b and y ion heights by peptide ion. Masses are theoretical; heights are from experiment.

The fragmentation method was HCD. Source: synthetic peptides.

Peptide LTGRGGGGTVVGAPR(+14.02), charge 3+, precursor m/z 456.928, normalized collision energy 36
189.135=9% = y1
215.139=4% = b2
257.161=2% = y5++
286.187=8% = y2
357.224=5% = y3
379.201=1% = b9++
414.246=100% = y4
428.262=3% = b4
513.314=53% = y5
577.823=10% = y13++
612.383=6% = y6
628.347=20% = y14++
656.347=10% = b8
757.395=35% = b9
856.464=17% = b10

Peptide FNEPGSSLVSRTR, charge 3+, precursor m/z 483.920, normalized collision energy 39
175.119=13% = y1
260.154=1% = y4++
262.119=36% = b2
276.167=5% = y2
309.688=2% = y5++
366.230=4% = y6++
391.161=3% = b3
409.746=8% = y7++
453.262=8% = y8++
481.773=35% = y9++
519.300=4% = y4
530.299=100% = y10++
594.820=8% = y11++
618.368=3% = y5
651.842=7% = y12++
731.452=1% = y6
818.484=1% = y7
962.538=2% = y9

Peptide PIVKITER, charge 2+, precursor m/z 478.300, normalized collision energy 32
175.119=17% = y1
211.144=57% = b2
304.162=2% = y2
310.213=11% = b3
323.698=8% = y5++
373.232=9% = y6++
405.209=13% = y3
429.774=12% = y7++
438.307=3% = b4
518.293=36% = y4
551.392=2% = b5
646.388=57% = y5
745.457=100% = y6
858.541=16% = y7

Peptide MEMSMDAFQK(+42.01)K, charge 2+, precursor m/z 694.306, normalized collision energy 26
147.113=9% = y1
261.090=100% = b2
317.218=18% = y2
392.131=15% = b3
445.277=13% = y3
455.229=4% = y7++
479.163=11% = b4
498.745=2% = y8++
564.265=16% = y9++
592.345=22% = y4
610.203=2% = b5
628.786=3% = y10++
663.382=26% = y5
725.230=4% = b6
778.409=49% = y6
796.267=2% = b7
909.450=37% = y7
943.336=1% = b8
996.482=76% = y8
1071.394=1% = b9
1127.522=83% = y9
1241.500=3% = b10
1256.565=14% = y10

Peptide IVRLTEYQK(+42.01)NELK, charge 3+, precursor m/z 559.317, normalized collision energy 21
147.113=33% = y1
213.160=45% = b2
260.197=23% = y2
337.198=12% = y5++
356.721=26% = b6++
401.227=32% = y6++
438.253=45% = b7++
482.759=60% = y7++
502.282=83% = b8++
503.282=42% = y4
547.280=10% = y8++
583.393=9% = b5
587.335=27% = b9++
644.356=8% = b10++
673.388=88% = y5
708.878=29% = b11++
712.435=100% = b6
732.396=53% = y11++
765.420=12% = b12++
781.930=21% = y12++
801.446=65% = y6
875.499=44% = b7
964.510=26% = y7
1003.557=20% = b8

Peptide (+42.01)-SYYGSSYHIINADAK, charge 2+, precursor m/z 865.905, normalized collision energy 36
147.113=50% = y1
218.150=100% = y2
293.113=24% = b2
333.177=26% = y3
404.214=20% = y4
441.246=8% = y8++
456.177=42% = b3
513.198=36% = b4
518.257=43% = y5
522.777=2% = y9++
566.293=2% = y10++
600.230=7% = b5
609.809=2% = y11++
631.341=55% = y6
638.320=6% = y12++
687.262=1% = b6
719.852=6% = y13++
744.425=26% = y7
801.383=1% = y14++
881.484=25% = y8
987.384=26% = b8
1044.547=7% = y9
1100.468=10% = b9
1131.579=6% = y10
1213.552=4% = b10
1218.611=6% = y11
1275.633=18% = y12
1327.595=3% = b11
1398.632=2% = b12
1438.696=6% = y13
1513.659=4% = b13

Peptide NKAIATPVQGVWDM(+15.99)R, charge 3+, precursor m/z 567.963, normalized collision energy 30
175.119=5% = y1
312.134=8% = y4++
314.182=5% = b3
322.154=27% = y2
348.706=13% = b7++
361.668=4% = y5++
398.240=3% = b8++
427.266=12% = b4
437.181=15% = y3
454.208=8% = y7++
462.269=3% = b9++
490.780=10% = b10++
498.303=9% = b5
552.269=4% = y9++
599.351=100% = b6
623.261=58% = y4
696.404=9% = b7
722.329=12% = y5
779.350=63% = y6
794.419=3% = y14++
795.472=34% = b8
907.409=35% = y7
923.531=2% = b9
980.552=11% = b10
1006.477=3% = y8
1079.621=3% = b11

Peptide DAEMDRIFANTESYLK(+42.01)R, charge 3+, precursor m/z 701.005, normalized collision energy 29
175.119=14% = y1
187.071=33% = b2
311.190=3% = y4++
316.114=16% = b3
345.224=20% = y2
458.309=29% = y3
621.372=27% = y4
632.785=12% = b11++
708.404=100% = y5
718.282=9% = b6
827.931=7% = y13++
831.367=20% = b7
837.446=36% = y6
893.451=23% = y14++
938.494=22% = y7
957.973=24% = y15++
978.435=26% = b8
1049.472=32% = b9
1052.537=10% = y8
1123.574=4% = y9
1163.515=22% = b10
1264.563=2% = b11

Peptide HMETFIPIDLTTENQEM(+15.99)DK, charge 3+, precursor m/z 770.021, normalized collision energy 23
147.113=1% = y1
262.140=7% = y2
269.107=3% = b2
380.178=3% = b6++
398.149=1% = b3
409.175=6% = y3
428.705=13% = b7++
485.247=3% = b8++
505.708=7% = y8++
538.218=12% = y4
542.760=9% = b9++
556.232=11% = y9++
599.302=11% = b10++
612.774=7% = y10++
646.265=13% = b5
649.826=19% = b11++
666.276=6% = y5
670.288=3% = y11++
759.349=100% = b6
775.356=38% = y13++
780.319=24% = y6
885.922=4% = b15++
909.362=21% = y7
950.443=1% = b16++
969.486=8% = b8
1010.410=32% = y8
1084.513=21% = b9
1111.457=22% = y9
1197.597=7% = b10
1224.541=4% = y10
1298.645=3% = b11
1339.568=8% = y11